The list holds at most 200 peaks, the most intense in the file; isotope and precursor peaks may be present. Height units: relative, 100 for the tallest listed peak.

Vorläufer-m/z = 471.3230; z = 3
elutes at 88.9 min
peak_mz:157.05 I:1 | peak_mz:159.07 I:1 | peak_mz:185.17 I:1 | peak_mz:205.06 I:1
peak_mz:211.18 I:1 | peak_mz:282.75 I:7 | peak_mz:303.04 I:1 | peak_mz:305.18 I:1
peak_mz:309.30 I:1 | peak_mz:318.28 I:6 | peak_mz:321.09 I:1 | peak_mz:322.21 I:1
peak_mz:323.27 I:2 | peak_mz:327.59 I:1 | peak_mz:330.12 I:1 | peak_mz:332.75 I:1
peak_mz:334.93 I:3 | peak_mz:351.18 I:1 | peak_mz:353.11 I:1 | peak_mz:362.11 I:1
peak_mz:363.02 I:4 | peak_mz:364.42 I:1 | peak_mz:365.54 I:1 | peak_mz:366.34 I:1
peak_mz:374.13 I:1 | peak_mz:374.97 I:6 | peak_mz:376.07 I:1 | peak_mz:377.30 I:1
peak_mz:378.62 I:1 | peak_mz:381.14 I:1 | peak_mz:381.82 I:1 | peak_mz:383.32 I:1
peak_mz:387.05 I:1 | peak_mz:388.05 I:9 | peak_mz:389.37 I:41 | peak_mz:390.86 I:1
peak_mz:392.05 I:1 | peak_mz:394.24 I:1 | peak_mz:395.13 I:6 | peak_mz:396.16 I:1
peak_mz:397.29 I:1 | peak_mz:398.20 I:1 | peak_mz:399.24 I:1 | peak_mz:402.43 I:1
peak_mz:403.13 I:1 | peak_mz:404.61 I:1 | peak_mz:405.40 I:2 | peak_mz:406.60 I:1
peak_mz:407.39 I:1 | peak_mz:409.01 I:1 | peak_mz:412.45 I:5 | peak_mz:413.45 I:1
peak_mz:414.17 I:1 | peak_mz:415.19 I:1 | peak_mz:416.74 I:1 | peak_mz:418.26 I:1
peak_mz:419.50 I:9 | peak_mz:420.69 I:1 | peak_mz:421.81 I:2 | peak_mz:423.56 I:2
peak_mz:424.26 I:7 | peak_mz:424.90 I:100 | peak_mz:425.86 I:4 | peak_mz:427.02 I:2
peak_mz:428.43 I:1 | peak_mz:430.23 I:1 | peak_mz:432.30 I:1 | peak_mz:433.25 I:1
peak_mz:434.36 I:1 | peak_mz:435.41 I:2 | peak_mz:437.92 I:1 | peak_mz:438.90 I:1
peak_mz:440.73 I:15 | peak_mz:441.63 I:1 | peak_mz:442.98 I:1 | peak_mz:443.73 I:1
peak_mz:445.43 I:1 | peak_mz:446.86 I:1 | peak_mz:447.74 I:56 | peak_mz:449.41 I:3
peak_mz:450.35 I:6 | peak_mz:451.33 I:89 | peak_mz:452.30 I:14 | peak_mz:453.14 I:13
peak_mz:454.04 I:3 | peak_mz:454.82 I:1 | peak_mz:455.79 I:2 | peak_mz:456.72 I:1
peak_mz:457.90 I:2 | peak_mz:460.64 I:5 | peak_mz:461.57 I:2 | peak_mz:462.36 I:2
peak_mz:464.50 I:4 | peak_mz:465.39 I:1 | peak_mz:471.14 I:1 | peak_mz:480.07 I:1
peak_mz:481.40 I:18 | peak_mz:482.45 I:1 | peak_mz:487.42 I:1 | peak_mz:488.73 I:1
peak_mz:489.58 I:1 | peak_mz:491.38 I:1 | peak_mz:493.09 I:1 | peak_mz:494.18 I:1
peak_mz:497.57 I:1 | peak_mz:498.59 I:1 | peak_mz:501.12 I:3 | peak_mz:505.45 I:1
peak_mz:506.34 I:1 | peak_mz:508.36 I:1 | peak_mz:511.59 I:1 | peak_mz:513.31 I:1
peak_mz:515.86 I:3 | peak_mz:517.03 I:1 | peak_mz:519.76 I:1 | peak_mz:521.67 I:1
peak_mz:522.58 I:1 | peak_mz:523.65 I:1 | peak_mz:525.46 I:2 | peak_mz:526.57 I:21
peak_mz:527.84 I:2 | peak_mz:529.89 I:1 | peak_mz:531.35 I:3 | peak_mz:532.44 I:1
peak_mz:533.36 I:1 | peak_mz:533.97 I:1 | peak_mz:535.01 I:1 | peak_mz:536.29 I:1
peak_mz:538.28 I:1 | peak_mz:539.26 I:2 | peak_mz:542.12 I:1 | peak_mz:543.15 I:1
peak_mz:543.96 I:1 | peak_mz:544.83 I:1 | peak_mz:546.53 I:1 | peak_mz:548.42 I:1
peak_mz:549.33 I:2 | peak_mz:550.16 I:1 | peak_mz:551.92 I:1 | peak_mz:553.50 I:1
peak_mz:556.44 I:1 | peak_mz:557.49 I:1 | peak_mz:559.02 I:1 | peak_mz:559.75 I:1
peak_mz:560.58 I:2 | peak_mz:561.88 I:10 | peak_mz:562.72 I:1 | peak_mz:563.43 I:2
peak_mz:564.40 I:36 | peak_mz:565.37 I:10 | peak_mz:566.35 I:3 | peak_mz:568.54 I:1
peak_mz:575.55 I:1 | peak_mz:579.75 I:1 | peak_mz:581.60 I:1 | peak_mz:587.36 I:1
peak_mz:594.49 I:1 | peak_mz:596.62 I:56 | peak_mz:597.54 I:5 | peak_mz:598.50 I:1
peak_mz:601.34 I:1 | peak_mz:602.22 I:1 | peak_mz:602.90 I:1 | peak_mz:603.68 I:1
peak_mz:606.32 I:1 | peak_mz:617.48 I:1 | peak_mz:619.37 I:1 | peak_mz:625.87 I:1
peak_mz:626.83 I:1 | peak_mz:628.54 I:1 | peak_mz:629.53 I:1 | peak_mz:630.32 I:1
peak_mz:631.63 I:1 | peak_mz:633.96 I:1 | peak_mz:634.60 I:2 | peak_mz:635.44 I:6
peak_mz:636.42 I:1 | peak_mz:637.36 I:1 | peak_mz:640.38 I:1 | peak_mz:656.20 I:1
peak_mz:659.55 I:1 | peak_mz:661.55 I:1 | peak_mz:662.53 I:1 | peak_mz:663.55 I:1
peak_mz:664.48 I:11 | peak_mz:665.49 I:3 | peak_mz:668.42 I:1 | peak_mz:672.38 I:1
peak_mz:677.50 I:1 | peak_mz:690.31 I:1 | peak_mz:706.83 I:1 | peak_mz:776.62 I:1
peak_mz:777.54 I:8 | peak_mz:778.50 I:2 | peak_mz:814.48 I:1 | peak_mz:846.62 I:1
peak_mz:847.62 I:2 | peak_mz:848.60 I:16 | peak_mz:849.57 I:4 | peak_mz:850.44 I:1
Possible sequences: {"[TMTpro]-FLVIALK[TMTpro]": "99%"}
Modifications: a TMTpro tag on the N-terminus and a TMTpro tag on K7
Elemental formula: C57[13C]14H120N10[15N]4O14
Calculated monoisotopic mass: 1410.9460 Da
Precursor error: +0.9 ppm
Backbone bonds with an ion: 4 of 6
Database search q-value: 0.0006
Neutral mass: 1410.947 Da
Residues whose order the peaks leave open: F1-V3
Marked peaks:
| m/z | ion |
|---|---|
| 451.33 | y1 |
| 389.37 | b4²⁺ |
| 564.40 | y2 |
| 848.60 | b5 |
| 664.48 | b3 |
| 777.54 | b4 |
| 282.75 | y2²⁺ |
| 635.44 | y3 |
| 374.97 | y4²⁺ |
| 318.28 | y3²⁺ |
| 849.57 | b5 iso1 |
| 665.49 | b3 iso1 |
| 778.50 | b4 iso1 |
| 636.42 | y3 iso1 |

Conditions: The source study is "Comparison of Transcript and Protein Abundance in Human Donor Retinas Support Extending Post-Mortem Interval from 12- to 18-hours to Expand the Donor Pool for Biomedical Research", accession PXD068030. The sample originates from Homo sapiens. Recorded for this sample: material: retina (macular punch inferior to fovea); mixed in multiplex: post-mortem interval 12 h and 18 h, 7 donors; fraction: high pH fraction 50% acetonitrile. The protease here was trypsin. These are CID spectra acquired on Orbitrap Eclipse. MS2 resolution: low (0.5 m/z tolerance).